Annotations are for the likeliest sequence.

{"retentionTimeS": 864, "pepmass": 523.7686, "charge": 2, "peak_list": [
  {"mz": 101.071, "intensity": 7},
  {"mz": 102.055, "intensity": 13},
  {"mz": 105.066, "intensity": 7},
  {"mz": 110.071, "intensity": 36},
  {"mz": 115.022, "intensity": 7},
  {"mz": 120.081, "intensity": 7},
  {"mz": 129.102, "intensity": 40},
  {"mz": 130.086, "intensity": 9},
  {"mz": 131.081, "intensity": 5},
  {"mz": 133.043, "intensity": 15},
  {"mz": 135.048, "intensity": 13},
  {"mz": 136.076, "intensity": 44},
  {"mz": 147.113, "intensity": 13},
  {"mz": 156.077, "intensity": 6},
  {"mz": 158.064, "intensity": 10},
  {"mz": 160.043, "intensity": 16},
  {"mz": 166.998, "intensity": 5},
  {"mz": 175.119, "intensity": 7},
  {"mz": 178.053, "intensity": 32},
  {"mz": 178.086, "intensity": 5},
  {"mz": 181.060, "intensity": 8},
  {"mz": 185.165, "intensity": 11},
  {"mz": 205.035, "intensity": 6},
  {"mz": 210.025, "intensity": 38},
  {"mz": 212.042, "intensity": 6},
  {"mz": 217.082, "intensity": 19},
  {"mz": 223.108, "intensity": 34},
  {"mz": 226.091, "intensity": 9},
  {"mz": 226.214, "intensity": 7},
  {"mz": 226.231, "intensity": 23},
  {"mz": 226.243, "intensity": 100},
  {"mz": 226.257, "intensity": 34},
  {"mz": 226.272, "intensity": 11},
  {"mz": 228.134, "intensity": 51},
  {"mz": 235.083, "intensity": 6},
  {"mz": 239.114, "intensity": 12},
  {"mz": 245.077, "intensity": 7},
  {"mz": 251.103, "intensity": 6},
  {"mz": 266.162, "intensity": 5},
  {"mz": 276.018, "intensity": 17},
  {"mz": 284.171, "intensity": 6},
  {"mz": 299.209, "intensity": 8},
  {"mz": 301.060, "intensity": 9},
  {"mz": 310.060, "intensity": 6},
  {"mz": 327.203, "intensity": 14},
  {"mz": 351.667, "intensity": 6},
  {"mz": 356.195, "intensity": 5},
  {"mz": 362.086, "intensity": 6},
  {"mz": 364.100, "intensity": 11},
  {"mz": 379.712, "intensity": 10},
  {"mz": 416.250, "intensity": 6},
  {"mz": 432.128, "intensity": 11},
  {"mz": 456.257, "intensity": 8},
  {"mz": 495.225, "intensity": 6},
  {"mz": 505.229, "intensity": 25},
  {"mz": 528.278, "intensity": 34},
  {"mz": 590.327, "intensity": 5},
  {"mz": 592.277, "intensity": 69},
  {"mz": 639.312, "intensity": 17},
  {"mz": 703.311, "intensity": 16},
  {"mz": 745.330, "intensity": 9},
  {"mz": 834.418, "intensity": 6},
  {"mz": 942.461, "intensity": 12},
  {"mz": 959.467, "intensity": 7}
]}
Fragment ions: 147.113 -> y1 +K; 495.225 -> y5; 592.277 -> y6 +P; 228.134 -> b3 +GGL; 327.203 -> b4 +V; 129.102 -> y1-H2O; 130.086 -> y1-NH3; 528.278 -> y6-CH4SO; 703.311 -> y7-NH3; 351.667 -> y7-H2O 2+; 299.209 -> a4; 101.071 -> imm. Q
First choice: GGLVQPGGSM[Oxidation]K
Confidence: 65%
Runners-up: GGLVQP[Oxidation]GGSMK (30%)
Positional isomers that this scan does not fully resolve.
Measured neutral mass: 1045.523 Da

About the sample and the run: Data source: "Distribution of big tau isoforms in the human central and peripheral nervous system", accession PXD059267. Organism of origin: Homo sapiens. Experimental condition: material: spinal cord. Cleaved with trypsin. Mass spectrometer Orbitrap Exploris 480, fragmentation HCD.